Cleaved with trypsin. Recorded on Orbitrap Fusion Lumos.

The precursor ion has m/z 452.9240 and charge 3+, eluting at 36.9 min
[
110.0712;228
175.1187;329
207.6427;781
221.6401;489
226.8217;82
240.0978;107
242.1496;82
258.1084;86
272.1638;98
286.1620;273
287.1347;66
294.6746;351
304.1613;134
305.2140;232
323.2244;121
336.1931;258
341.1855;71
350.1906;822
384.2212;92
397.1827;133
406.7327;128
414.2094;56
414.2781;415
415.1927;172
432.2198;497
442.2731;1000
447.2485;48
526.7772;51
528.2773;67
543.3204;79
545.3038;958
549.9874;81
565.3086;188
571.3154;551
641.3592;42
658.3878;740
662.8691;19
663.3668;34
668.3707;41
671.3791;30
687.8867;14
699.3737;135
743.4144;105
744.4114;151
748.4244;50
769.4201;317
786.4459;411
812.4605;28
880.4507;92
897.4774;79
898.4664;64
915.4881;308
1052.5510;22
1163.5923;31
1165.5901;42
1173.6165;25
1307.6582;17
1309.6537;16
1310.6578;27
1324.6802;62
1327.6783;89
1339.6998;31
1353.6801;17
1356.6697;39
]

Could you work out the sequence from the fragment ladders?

Precursor m/z 452.9240 at 3+ works out to 1355.750 Da neutral mass.

y series | from C-terminus | start H2O + H+ (19.018):
y1 175.1187: +156.1009 = R
y2 304.1613: +129.0426 = E
y3 432.2198: +128.0585 = Q
y4 545.3038: +113.0840 = L/I
y5 658.3878: +113.0840 = L/I
y6 786.4459: +128.0581 = Q
y7 915.4881: +129.0422 = E
Going from the last y ion to the whole peptide (MH+): 441.27 = H with the terminal +304.21

The b series is read from the N-terminus and starts from a proton (1.007):
b1 442.2731: +441.2658 = H with the terminal +304.21
b2 571.3154: +129.0423 = E
b3 699.3737: +128.0583 = Q
b4 812.4605: +113.0868 = L/I

The match is [TMTpro]-HEQLLQER (calculated mass 1355.748 Da). The mass differences alone cannot distinguish L from I.

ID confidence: secure, 99%
Assigned peaks:
y1: 175.1187
y2: 304.1613
y3: 432.2198
y4: 545.3038
y5: 658.3878
y6: 786.4459
y7: 915.4881
b1: 442.2731
b1(2+): 221.6401
b2: 571.3154
b2(2+): 286.1620
b3: 699.3737
b3(2+): 350.1906
b4: 812.4605
b4(2+): 406.7327
y2-17: 287.1347
y3-18: 414.2094
y3-17: 415.1927
y4-17: 528.2773
y5-17: 641.3592
y6-17: 769.4201
y7-18: 897.4774
y7-17: 898.4664
b3-18(2+): 341.1855
a1: 414.2781
a2: 543.3204
a3: 671.3791
p-17(3+): 447.2485
int(EQ-18): 240.0978
int(QL): 242.1496
int(EQ): 258.1084
H immonium: 110.0712
cleaved tag: 305.2140